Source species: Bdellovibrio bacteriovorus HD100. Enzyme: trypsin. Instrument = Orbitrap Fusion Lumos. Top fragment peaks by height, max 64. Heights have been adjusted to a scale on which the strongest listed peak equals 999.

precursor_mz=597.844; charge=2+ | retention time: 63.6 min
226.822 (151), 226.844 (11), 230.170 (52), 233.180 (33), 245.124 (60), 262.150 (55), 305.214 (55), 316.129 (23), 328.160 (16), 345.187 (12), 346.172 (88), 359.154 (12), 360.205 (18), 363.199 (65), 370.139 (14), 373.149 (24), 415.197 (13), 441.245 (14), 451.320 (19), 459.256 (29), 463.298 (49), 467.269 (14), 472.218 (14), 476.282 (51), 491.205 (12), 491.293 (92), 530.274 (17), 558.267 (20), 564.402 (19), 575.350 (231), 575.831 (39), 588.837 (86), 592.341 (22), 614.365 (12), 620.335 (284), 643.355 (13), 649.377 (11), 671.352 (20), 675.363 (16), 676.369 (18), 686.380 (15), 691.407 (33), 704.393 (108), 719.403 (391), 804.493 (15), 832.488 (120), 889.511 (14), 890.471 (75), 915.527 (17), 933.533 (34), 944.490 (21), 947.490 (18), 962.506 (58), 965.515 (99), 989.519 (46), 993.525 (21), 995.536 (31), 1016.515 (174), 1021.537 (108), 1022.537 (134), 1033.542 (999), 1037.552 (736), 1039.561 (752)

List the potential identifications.
1. [+304.2071]-WEVITSR [0.99]

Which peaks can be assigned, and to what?
b(3) = 719.403 | b(2) = 620.335 | y(5) = 575.350 | b(4) = 832.488 | y(6) = 704.393 | b(1) = 491.293 | y(3)-NH3 = 346.172 | precursor-H2O 2+ = 588.837 | y(3) = 363.199 | y(2)-NH3 = 245.124 | y(2) = 262.150 | tag ion = 305.214 | y(4) = 476.282 | a(1) = 463.298 | b(5) = 933.533 | a(3) = 691.407 | y(4)-NH3 = 459.256 | a(2) = 592.341 | b(5)-H2O = 915.527 | y(6)-H2O = 686.380 | a(4) = 804.493 | y(3)-H2O = 345.187

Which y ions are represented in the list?
y2, y3, y4, y5 and y6.

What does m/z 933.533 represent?
m/z 933.533 is due to b(5), that is, the first 5 residues (WEVIT), charge 1+.